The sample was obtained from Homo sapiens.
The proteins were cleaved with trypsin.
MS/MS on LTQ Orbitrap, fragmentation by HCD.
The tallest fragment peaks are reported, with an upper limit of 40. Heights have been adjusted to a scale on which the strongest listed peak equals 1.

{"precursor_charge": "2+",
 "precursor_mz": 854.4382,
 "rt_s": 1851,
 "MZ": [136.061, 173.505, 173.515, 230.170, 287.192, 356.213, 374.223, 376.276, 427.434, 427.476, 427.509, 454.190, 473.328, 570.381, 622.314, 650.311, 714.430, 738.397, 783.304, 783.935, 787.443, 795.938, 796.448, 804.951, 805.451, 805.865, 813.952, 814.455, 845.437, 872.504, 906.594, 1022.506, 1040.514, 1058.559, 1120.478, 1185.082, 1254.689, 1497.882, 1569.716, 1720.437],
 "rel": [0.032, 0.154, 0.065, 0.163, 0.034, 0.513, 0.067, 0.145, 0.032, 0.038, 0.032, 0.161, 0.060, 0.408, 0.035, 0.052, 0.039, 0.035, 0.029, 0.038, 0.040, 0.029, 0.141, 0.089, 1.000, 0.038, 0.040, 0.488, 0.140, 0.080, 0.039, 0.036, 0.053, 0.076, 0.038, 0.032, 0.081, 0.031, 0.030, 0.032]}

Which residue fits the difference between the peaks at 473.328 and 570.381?
The difference is 97.053, which corresponds to proline (P), residue mass 97.053.

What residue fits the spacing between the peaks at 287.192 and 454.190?
The spacing comes out at 166.998. That corresponds to serine (S) with phosphorylation, residue mass 166.998.

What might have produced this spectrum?
[+229.1629]-GS[+79.9663]PVGEGTGSPPK[+229.1629]
Probability: 0.99

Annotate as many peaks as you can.
805.451,p-H3PO4++
356.213,b2-H3PO4+
570.381,y3+
230.170,whole tag
454.190,b2+
376.276,y1+
845.437,p-H2O++
1254.689,y11+
872.504,y7+
1058.559,y9+
473.328,y2+
1040.514,b10-H3PO4+
650.311,b4+
714.430,y5+
1120.478,b10-H2O+
622.314,a4+
738.397,b6-H3PO4+
287.192,b1+

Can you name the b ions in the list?
b1, b2 and b4.

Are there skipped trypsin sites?
No missed sites.